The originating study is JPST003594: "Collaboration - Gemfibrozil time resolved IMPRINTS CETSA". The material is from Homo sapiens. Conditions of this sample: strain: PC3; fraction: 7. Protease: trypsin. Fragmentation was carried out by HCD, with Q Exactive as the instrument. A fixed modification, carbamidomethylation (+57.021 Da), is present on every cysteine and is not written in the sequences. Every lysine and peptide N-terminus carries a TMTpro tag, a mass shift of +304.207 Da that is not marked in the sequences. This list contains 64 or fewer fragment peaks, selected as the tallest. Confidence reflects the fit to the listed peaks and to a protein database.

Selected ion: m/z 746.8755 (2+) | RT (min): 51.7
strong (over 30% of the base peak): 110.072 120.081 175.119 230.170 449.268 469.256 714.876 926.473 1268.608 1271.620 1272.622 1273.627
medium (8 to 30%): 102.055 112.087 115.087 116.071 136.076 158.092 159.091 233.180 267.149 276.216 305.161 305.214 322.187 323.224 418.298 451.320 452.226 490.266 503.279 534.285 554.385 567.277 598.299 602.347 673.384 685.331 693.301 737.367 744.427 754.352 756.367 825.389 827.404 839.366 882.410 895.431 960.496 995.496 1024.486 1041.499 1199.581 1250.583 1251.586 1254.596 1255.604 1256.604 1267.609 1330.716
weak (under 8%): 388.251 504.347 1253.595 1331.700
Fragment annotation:
175.119,y1 +R
322.187,y2 +F
469.256,y3 +F
598.299,y4 +E
685.331,y5 +S
756.367,y6 +A
827.404,y7 +A
926.473,y8 +V
1041.499,y9 +D
567.277,b2 +M[+15.9949]D
1024.486,b7
158.092,y1-NH3
305.161,y2-NH3
452.226,y3-NH3
503.279,b2-CH4SO
602.347,b3-CH4SO
673.384,b4-CH4SO
960.496,b7-CH4SO
714.876,prec-CH4SO++
102.055,Imm-E
112.087,Imm-R-NH3
120.081,Imm-F
305.214,cleaved tag
Rank 1: M[+15.9949]DVAASEFFR
Reliability: 0.99
Modifications: oxidation on M1
Calculated mass: 1491.7353 Da
Error: +0.8 ppm
Share of listed intensity explained: 45%
Protein's organism: Homo sapiens
Order not fixed by the main ion series: none